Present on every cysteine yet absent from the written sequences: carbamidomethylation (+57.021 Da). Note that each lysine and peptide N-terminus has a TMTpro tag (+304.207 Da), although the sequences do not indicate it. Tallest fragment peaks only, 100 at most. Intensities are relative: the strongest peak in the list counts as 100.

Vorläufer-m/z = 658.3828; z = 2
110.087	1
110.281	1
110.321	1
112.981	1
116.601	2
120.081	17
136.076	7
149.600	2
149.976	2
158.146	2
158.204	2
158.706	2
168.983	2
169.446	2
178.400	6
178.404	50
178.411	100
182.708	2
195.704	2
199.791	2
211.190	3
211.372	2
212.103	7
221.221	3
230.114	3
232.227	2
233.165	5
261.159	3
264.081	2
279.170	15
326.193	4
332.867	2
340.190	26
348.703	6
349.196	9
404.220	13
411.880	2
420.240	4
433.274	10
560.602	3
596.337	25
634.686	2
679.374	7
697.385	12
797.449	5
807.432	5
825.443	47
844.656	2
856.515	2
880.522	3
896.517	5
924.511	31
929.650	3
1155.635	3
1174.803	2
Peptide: GAYTQVIFL (99%)
Modifications: only the fixed ones
Elemental formula: C57[13C]7H99N11[15N]2O16
Precursor mass error: +0.2 ppm
Bonds covered: 6 of 8
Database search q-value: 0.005
From protein: Lysosomal alpha-glucosidase (GAA, P10253)
Protein's organism: Homo sapiens
Termini: one end was not made by the enzyme
Assigned peaks:
120.081,Imm-F
136.076,Imm-Y
261.159,y2-H2O
279.170,y2
433.274,b2
596.337,b3
679.374,b4-H2O
697.385,b4
797.449,a5
807.432,b5-H2O
825.443,b5
896.517,a6
924.511,b6

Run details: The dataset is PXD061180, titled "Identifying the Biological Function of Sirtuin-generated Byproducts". Organism(s): Homo sapiens. The digest was prepared with trypsin. Mass spectrometer: Orbitrap Fusion Lumos. Fragmentation method: HCD.